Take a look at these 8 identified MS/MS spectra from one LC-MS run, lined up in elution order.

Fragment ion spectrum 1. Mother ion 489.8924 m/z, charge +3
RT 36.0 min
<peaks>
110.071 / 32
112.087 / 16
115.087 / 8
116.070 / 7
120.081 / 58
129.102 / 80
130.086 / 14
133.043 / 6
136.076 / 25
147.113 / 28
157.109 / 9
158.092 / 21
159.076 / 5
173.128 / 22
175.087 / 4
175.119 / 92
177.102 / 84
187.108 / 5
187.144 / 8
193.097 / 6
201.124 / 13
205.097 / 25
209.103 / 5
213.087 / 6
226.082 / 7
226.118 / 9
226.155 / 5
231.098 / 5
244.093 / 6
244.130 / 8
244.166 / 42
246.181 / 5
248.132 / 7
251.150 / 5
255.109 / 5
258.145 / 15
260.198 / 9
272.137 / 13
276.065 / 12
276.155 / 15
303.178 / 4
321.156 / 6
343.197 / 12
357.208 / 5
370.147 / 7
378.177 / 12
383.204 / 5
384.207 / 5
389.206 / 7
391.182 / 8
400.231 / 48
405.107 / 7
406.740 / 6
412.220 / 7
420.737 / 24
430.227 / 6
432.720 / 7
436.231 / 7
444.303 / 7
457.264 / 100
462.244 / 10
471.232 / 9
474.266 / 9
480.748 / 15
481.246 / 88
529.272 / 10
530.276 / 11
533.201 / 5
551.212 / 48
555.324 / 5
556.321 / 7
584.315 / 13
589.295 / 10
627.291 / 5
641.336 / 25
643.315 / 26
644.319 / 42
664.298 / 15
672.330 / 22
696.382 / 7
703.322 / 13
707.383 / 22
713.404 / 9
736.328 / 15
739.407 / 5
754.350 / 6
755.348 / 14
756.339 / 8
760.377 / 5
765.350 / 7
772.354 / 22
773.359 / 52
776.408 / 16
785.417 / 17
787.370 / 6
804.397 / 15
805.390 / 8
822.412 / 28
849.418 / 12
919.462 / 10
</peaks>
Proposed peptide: KDVSTGDTLC[Carbamidomethyl]DEK
Match confidence: 0.90
Chemical formula: C58H98N16O26S
From protein: Elongation factor G (fusA, A0A857DG05)
Position in protein: 380-392
Protein's organism: Dehalobacter restrictus
Fragment assignments: 129.102: y1-H2O, 130.086: y1-NH3, 133.043: C(cam) immonium, 147.113: y1, 226.118: b2-H2O, 244.130: b2, 258.145: y2-H2O, 276.155: y2, 343.197: b3, 391.182: y3, 412.220: b4-H2O, 430.227: b4, 533.201: y4-H2O, 551.212: y4, 664.298: y5, 703.322: b7, 765.350: y6

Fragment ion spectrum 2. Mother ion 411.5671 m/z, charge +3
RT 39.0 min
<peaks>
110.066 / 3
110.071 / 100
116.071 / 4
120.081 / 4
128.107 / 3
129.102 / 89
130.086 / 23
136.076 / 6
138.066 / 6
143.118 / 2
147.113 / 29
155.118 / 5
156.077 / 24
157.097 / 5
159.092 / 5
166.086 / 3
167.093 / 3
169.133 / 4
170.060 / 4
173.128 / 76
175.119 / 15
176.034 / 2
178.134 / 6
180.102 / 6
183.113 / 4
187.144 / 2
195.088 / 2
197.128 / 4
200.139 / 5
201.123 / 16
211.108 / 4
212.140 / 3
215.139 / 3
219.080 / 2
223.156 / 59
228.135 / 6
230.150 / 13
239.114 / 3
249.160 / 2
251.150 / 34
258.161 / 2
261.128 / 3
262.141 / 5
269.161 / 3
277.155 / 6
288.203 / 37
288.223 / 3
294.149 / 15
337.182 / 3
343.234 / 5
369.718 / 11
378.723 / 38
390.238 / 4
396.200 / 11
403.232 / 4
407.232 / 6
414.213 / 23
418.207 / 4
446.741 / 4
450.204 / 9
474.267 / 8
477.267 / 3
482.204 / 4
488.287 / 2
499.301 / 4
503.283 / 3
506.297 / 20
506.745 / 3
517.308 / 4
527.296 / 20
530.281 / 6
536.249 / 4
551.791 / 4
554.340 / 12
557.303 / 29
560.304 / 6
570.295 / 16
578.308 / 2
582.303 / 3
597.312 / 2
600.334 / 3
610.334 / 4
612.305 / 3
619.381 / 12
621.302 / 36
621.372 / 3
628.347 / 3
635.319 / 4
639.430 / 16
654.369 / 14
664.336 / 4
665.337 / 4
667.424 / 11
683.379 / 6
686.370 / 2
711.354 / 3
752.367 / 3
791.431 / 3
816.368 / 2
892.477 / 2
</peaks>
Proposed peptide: LNITHHTLQR
Match confidence: 0.95
Chemical formula: C53H89N19O15
From protein: Aminopeptidase (GQ588_09355, A0A857DKB3)
Position in protein: 54-63
Protein's organism: Dehalobacter restrictus
Fragment assignments: 110.071: H immonium, 175.119: y1, 200.139: a2, 211.108: b2-NH3, 228.135: b2, 446.741: y7++, 499.301: y4-H2O, 503.283: y8++, 517.308: y4, 551.791: y9-NH3++, 560.304: y9++, 654.369: y5, 791.431: y6, 892.477: y7

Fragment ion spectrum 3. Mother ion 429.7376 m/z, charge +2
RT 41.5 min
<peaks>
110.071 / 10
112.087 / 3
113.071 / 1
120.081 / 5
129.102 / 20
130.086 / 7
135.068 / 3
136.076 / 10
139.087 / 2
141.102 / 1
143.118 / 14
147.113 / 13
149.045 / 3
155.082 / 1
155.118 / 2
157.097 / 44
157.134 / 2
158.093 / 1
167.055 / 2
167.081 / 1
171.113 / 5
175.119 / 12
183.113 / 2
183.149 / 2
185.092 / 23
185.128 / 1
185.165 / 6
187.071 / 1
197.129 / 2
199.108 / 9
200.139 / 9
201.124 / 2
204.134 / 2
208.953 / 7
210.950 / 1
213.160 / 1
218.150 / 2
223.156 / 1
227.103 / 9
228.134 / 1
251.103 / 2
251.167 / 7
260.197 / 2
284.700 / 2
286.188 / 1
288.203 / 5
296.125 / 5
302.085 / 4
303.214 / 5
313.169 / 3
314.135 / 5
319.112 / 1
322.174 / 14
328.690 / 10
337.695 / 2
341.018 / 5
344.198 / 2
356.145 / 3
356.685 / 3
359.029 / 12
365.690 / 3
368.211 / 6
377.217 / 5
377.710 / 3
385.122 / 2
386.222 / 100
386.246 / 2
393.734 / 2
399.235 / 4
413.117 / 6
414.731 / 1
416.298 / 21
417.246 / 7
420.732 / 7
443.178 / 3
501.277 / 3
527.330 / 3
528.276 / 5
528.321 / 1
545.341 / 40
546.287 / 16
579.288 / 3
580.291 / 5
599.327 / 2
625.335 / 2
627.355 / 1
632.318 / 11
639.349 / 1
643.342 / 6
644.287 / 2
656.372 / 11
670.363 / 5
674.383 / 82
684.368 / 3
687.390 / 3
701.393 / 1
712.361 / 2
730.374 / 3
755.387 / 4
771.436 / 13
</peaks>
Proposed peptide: SPEEIRK
Match confidence: 0.99
Chemical formula: C36H63N11O13
From protein: Triosephosphate isomerase (tpiA, A0A857DL47)
Position in protein: 159-165
Protein's organism: Dehalobacter restrictus
Fragment assignments: 112.087: R-NH3 immonium, 129.102: y1-H2O, 130.086: y1-NH3, 147.113: y1, 157.097: a2, 167.081: b2-H2O, 185.092: b2, 199.108: internal PE-CO, 227.103: internal PE, 286.188: y2-NH3, 296.125: b3-H2O, 303.214: y2, 314.135: b3, 328.690: y5-H2O++, 337.695: y5++, 356.145: internal PEE, 356.685: b6++, 377.217: y6-H2O++, 377.710: y6-NH3++, 386.222: y6++, 399.235: internal EIR, 416.298: y3, 420.732: precursor-H2O++, 443.178: b4, 527.330: y4-H2O, 528.276: internal EEIR, 545.341: y4, 625.335: internal PEEIR, 656.372: y5-H2O, 674.383: y5, 684.368: a6, 712.361: b6, 771.436: y6

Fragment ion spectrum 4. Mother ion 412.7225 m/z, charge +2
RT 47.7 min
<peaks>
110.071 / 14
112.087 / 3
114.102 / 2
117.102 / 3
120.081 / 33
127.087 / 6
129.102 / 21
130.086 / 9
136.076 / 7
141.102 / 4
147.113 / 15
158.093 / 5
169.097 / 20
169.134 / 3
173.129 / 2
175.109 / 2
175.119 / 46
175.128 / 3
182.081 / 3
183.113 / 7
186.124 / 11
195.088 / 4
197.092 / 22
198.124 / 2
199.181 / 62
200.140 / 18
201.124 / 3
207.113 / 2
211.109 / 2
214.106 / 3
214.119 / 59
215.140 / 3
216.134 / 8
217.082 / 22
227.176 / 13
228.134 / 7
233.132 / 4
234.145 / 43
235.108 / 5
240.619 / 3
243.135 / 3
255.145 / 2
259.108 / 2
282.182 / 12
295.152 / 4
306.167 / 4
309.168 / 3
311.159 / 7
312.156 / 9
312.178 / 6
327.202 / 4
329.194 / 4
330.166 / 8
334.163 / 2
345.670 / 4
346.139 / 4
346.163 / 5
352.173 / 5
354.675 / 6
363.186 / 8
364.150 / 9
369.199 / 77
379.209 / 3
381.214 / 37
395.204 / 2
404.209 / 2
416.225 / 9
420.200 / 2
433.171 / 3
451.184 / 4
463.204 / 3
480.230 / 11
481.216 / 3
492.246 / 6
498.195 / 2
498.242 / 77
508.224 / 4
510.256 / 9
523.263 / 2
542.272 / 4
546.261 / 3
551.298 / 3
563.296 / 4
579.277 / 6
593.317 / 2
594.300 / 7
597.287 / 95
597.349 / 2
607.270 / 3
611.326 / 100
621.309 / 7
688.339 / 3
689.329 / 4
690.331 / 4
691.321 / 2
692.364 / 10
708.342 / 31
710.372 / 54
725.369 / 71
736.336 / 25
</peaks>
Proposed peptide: VNLEGHR
Match confidence: 0.99
Chemical formula: C34H57N13O11
From protein: Phosphoserine aminotransferase (serC, A0A857DEW4)
Position in protein: 321-327
Protein's organism: Dehalobacter restrictus
Fragment assignments: 110.071: H immonium, 112.087: R-NH3 immonium, 158.093: y1-NH3, 175.119: y1, 186.124: a2, 195.088: internal GH, 197.092: b2-NH3, 200.140: internal NL-CO, 214.119: b2, 215.140: internal LE-CO, 228.134: internal NL, 240.619: y4-H2O++, 243.135: internal LE, 295.152: y2-NH3, 306.167: y5++, 312.178: y2, 327.202: b3, 352.173: y3-NH3, 354.675: y6-NH3++, 363.186: y6++, 369.199: y3, 404.209: precursor-NH3++, 480.230: y4-H2O, 481.216: y4-NH3, 498.242: y4, 593.317: y5-H2O, 594.300: y5-NH3, 611.326: y5, 708.342: y6-NH3, 725.369: y6

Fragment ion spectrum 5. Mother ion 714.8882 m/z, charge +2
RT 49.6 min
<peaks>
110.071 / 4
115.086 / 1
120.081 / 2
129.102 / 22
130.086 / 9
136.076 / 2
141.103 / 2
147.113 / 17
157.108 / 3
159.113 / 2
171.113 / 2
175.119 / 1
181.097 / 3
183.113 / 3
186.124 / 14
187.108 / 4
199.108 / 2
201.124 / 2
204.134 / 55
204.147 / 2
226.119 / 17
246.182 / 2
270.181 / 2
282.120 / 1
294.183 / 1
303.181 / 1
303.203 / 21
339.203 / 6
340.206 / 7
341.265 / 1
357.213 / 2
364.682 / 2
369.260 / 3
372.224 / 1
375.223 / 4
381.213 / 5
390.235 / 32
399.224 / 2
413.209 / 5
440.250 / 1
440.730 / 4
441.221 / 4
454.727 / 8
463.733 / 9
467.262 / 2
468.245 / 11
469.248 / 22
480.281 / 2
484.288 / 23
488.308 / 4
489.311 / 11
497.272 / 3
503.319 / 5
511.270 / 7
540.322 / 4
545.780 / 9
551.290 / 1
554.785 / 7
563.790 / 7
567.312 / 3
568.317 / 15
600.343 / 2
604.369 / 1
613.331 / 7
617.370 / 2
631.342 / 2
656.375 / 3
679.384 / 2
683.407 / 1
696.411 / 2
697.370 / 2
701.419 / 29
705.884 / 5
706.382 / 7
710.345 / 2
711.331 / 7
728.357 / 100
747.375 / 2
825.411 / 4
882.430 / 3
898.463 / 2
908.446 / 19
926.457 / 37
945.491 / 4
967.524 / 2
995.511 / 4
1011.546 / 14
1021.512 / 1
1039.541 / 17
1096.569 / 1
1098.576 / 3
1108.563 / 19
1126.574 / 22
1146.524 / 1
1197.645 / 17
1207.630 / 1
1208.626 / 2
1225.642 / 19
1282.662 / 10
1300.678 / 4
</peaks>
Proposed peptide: RLVDEDPTISVGK
Match confidence: 0.99
Chemical formula: C61H105N17O22
From protein: Elongation factor G (GQ588_08695, A0A857DHC2)
Position in protein: 391-403
Protein's organism: Dehalobacter restrictus
Fragment assignments: 129.102: y1-H2O, 130.086: y1-NH3, 147.113: y1, 171.113: internal PT-CO, 181.097: internal PT-H2O, 183.113: internal IS-H2O, 186.124: y2-H2O, 187.108: y2-NH3, 199.108: internal PT, 201.124: internal IS, 204.134: y2, 303.203: y3, 341.265: a3, 357.213: internal ISVG, 364.682: b6++, 369.260: b3, 372.224: y4-H2O, 390.235: y4, 399.224: internal PTIS, 413.209: b7++, 454.727: b8-H2O++, 463.733: b8++, 467.262: b4-NH3, 484.288: b4, 503.319: y5, 511.270: b9-H2O++, 554.785: b10-H2O++, 563.790: b10++, 604.369: y6, 613.331: b5, 683.407: y7-H2O, 701.419: y7, 705.884: precursor-H2O++, 706.382: precursor-NH3++, 710.345: b6-H2O, 711.331: b6-NH3, 728.357: b6, 825.411: b7, 898.463: a8, 908.446: b8-H2O, 926.457: b8, 945.491: y9, 1011.546: a9, 1039.541: b9, 1098.576: a10, 1108.563: b10-H2O, 1126.574: b10, 1197.645: a11, 1207.630: b11-H2O, 1208.626: b11-NH3, 1225.642: b11, 1282.662: b12

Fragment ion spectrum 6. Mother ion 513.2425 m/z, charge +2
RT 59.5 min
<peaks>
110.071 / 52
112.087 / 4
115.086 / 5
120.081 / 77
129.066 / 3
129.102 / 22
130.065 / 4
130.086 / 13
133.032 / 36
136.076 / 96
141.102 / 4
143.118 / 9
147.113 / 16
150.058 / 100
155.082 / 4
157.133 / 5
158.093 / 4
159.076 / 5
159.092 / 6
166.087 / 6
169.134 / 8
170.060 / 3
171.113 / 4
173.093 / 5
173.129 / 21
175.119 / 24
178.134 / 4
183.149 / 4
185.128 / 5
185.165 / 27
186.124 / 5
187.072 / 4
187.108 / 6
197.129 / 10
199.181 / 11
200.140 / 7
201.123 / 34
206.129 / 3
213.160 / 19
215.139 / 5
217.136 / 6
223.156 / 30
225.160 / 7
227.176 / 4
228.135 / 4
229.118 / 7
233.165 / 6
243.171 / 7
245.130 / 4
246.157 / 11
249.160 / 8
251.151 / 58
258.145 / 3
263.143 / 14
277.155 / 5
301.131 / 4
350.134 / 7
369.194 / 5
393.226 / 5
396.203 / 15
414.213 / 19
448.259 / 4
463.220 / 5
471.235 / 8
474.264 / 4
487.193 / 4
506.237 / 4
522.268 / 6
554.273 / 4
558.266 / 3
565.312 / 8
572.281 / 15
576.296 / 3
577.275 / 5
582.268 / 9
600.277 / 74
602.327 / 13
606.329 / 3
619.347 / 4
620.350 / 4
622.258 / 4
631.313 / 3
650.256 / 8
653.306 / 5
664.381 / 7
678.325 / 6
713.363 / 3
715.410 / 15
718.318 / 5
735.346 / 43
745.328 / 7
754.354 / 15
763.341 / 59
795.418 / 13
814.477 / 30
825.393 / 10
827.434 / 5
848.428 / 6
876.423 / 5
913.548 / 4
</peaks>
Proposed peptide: HLYGEYLM
Match confidence: 0.99
Chemical formula: C48H68N10O13S
From protein: Pyruvate, phosphate dikinase (GQ588_03370, A0A857DGC1)
Position in protein: 268-275
Protein's organism: Dehalobacter restrictus
Fragment assignments: 110.071: H immonium, 136.076: Y immonium, 150.058: y1, 159.076: internal GE-CO, 187.072: internal GE, 223.156: a2, 245.130: y2-H2O, 249.160: internal LY-CO, 251.151: b2, 263.143: y2, 277.155: internal LY, 350.134: internal YGE, 396.203: b3-H2O, 414.213: b3, 463.220: internal LYGE, 471.235: b4, 572.281: a5, 582.268: b5-H2O, 600.277: b5, 735.346: a6, 745.328: b6-H2O, 763.341: b6, 848.428: a7, 876.423: b7

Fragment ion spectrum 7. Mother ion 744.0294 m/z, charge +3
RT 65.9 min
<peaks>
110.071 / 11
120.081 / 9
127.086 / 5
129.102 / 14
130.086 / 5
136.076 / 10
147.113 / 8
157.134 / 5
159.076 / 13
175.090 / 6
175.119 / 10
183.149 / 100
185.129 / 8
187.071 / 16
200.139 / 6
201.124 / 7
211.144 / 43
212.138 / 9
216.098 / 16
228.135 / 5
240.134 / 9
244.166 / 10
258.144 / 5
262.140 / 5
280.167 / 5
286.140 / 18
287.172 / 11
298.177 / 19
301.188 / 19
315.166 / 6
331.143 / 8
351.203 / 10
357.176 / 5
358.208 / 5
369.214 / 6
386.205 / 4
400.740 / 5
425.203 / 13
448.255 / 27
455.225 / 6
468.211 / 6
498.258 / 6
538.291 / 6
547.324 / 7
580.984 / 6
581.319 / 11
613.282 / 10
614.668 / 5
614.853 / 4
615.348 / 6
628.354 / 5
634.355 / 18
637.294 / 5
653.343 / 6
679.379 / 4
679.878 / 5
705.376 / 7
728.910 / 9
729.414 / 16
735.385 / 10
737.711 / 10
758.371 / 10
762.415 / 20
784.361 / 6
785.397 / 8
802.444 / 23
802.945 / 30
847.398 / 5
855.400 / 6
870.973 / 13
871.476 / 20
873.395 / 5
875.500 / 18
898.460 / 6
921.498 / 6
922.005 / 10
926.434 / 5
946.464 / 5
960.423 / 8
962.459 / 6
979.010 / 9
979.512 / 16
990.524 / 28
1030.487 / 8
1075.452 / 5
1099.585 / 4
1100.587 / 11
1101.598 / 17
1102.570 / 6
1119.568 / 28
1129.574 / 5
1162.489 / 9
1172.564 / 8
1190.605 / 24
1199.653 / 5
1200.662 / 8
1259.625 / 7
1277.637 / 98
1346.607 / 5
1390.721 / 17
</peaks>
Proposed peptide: AMQLGANVVALSDSN[Deamidated]GYIYDK
Match confidence: 0.90
Chemical formula: C97H152N24O34S
From protein: Glutamate dehydrogenase (GQ588_12140, A0A857DL77)
Position in protein: 248-268
Protein's organism: Dehalobacter restrictus
Fragment assignments: 129.102: y1-H2O, 130.086: y1-NH3, 136.076: Y immonium, 147.113: y1, 175.090: a2, 262.140: y2, 331.143: b3, 425.203: y3, 538.291: y4, 758.371: y6, 785.397: b8, 873.395: y7, 960.423: y8, 1075.452: y9, 1162.489: y10, 1346.607: y12

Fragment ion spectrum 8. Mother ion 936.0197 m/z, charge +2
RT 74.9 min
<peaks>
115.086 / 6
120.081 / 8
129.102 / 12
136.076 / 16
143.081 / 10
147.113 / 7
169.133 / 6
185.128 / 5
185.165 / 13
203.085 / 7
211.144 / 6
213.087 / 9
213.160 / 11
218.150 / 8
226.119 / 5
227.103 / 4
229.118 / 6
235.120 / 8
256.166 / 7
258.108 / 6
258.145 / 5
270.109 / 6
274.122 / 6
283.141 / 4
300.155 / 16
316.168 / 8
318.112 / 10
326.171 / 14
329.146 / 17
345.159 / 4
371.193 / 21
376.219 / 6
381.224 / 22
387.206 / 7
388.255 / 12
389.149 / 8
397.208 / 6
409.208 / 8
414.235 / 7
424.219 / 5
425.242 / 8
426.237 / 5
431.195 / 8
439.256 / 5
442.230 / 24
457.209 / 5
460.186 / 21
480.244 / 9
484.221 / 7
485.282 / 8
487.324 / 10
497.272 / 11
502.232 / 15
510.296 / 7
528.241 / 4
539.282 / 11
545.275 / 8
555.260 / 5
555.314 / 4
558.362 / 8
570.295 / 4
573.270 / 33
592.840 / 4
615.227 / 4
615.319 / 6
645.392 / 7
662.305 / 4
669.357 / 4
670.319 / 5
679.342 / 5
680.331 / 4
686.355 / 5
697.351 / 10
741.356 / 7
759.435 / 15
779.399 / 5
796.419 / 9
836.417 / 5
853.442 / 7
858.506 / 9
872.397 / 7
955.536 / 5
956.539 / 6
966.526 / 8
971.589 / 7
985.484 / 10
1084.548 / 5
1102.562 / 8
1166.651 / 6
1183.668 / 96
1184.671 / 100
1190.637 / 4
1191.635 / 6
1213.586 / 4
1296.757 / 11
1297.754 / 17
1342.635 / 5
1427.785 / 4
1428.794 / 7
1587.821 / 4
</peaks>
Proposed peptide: AALDAMLPDIVNSAVGIAK picked at isotope +2
Match confidence: 0.99
Chemical formula: C82H141N21O26S
From protein: Methyltransferase (GQ588_07150, A0A857DGI8)
Position in protein: 202-220
Protein's organism: Dehalobacter restrictus
Fragment assignments: 115.086: a2, 129.102: y1-H2O, 143.081: b2, 147.113: y1, 218.150: y2, 256.166: b3, 258.145: internal SAV, 300.155: internal ALD, 316.168: internal AML, 318.112: internal DAM, 326.171: internal LPD, 371.193: b4, 388.255: y4, 414.235: a5, 424.219: b5-H2O, 425.242: internal PDIV, 431.195: internal LDAM, 439.256: internal LPDI, 442.230: b5, 457.209: internal MLPD, 487.324: y5, 539.282: internal PDIVN, 545.275: a6, 555.260: b6-H2O, 558.362: y6, 573.270: b6, 645.392: y7, 686.355: b7, 759.435: y8, 858.506: y9, 971.589: y10, 1166.651: y12-NH3, 1183.668: y12, 1184.671: y12 isotope, 1296.757: y13, 1297.754: y13 isotope, 1427.785: y14, 1428.794: y14 isotope

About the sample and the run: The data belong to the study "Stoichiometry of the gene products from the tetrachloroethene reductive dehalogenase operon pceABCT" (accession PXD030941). The sample analysed here came from Dehalobacter restrictus. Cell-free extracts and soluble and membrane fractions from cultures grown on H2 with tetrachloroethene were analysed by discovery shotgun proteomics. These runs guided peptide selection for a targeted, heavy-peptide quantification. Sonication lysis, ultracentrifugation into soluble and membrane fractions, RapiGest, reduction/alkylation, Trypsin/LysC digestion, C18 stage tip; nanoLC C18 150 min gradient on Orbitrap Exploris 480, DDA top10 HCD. The protease used was trypsin. For these measurements the instrument was Orbitrap Exploris 480 and fragmentation was done by HCD.